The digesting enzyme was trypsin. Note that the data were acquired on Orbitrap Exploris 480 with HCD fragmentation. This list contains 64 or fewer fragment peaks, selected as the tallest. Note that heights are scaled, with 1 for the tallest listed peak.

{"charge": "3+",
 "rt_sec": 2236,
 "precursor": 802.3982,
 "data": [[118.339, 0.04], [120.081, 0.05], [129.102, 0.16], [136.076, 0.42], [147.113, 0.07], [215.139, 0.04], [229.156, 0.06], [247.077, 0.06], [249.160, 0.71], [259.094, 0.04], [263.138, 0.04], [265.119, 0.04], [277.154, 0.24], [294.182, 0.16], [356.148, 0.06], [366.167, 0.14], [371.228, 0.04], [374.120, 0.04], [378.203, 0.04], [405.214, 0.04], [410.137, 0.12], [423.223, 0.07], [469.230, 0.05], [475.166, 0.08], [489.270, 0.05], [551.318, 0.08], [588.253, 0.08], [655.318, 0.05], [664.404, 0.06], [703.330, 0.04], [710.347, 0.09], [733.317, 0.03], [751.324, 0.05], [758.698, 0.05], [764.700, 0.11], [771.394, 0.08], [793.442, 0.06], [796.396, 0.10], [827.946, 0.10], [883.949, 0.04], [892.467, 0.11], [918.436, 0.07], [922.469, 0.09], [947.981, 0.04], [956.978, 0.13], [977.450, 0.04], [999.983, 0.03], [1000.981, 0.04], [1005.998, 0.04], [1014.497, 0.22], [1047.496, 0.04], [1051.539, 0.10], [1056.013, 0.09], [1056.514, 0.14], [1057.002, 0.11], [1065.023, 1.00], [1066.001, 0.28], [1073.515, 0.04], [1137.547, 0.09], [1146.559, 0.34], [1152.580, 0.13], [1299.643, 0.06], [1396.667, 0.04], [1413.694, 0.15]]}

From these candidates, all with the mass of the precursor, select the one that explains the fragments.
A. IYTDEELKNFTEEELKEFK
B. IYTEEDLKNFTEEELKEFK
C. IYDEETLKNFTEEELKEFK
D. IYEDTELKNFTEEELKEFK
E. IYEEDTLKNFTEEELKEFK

Candidate A.

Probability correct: 99%
Assigned peaks: 1065.023: y17^2, 249.160: a2, 136.076: immonium Y, 1146.559: y18^2, 277.154: b2, 1014.497: y16^2, 294.182: y2, 129.102: y1-H2O, 1413.694: y11, 1056.514: b17^2, 1152.580: y9, 956.978: y15^2, 892.467: y14^2, 764.700: y18^3, 1051.539: y8, 796.396: p-H2O^3, 827.946: y13^2, 1137.547: y18-H2O^2, 710.347: y17^3, 1056.013: y17-H2O^2, 771.394: y12^2, 475.166: TDEE internal, 551.318: y4, 423.223: y3, 147.113: y1, 793.442: y6, 1299.643: y10, 664.404: y5, 751.324: b6, 120.081: immonium F, 265.119: YT internal, 405.214: y3-H2O, 374.120: DEE internal, 947.981: y15-H2O^2, 378.203: b3, 883.949: y14-NH3^2, 1396.667: y11-NH3, 259.094: EE internal, 371.228: ELK internal, 1047.496: b17-H2O^2, 1005.998: y16-NH3^2, 733.317: b6-H2O